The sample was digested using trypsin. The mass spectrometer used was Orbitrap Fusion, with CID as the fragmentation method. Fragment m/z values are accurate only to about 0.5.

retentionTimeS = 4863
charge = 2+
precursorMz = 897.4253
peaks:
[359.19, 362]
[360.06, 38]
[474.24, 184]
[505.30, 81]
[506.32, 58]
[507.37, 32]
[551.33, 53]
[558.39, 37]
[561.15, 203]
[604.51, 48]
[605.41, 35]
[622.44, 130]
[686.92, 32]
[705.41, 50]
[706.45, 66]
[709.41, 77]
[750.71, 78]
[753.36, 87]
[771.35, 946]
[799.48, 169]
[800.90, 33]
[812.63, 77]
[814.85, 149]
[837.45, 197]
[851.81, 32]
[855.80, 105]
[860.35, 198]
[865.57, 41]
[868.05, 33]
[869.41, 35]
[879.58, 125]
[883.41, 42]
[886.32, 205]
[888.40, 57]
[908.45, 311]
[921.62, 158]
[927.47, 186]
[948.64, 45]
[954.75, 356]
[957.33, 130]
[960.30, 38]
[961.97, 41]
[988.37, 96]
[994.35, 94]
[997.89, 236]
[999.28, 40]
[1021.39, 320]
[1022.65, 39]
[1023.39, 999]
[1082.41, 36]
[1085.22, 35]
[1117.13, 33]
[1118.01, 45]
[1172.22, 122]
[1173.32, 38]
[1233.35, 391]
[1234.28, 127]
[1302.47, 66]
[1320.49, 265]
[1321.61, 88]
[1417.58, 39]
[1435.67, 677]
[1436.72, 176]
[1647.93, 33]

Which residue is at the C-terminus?
Glutamine, Q.

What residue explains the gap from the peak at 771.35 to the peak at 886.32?
Spacing 114.97 -> aspartate (D), residue mass 115.03.

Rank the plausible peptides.
[TMT6plex]-SFSASQADPLSDPDQ
Conf.: 0.99
Next best: n/a

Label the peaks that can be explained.
y3 at 359.19, y3 13C at 360.06, y4 at 474.24, b3 at 551.33, y5 at 561.15, b4 at 622.44, b5 at 709.41, y7-H2O at 753.36, y7 at 771.35, b6 at 837.45, y8-NH3 at 869.41, y8 at 886.32, prec-H2O^2+ at 888.40, b7 at 908.45, y9 at 957.33, b8 at 1023.39, y11 at 1172.22, y11 13C at 1173.32, b10 at 1233.35, b10 13C at 1234.28, b11-H2O at 1302.47, b11 at 1320.49, b11 13C at 1321.61, b12-H2O at 1417.58, b12 at 1435.67, b12 13C at 1436.72, b14 at 1647.93

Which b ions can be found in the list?
b3, b4, b5, b6, b7, b8, b10, b11, b12 and b14.

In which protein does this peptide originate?
Pro-glucagon (GCG, P01275), residues 32 to 46.